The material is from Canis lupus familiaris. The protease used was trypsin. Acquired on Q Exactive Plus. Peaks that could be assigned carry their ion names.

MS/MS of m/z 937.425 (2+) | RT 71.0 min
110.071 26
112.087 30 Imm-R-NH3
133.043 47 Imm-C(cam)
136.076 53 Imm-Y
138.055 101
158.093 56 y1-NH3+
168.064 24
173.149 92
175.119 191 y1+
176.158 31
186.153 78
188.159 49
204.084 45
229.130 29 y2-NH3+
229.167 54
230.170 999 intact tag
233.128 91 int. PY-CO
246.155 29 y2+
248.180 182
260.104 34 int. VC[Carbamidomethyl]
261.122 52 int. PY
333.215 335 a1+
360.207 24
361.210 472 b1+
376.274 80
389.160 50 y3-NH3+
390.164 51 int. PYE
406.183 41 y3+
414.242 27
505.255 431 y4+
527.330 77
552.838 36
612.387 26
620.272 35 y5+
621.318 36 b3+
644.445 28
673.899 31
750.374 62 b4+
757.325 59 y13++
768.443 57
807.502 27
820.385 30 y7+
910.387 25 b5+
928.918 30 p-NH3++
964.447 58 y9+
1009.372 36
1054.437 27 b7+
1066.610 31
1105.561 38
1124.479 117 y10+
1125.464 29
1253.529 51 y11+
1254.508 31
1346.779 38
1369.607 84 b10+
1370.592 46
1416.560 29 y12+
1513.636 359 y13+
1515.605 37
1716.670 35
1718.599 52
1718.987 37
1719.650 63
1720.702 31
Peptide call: [TMT6plex]-MPYEC[Carbamidomethyl]GSSLDVC[Carbamidomethyl]AR (prob. 0.99)
Matched intensity: 71%
Bond coverage: 11 of 13
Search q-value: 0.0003
Precursor neutral mass: 1872.835 Da
Stretches of unproven order: G6-S7, S8-L9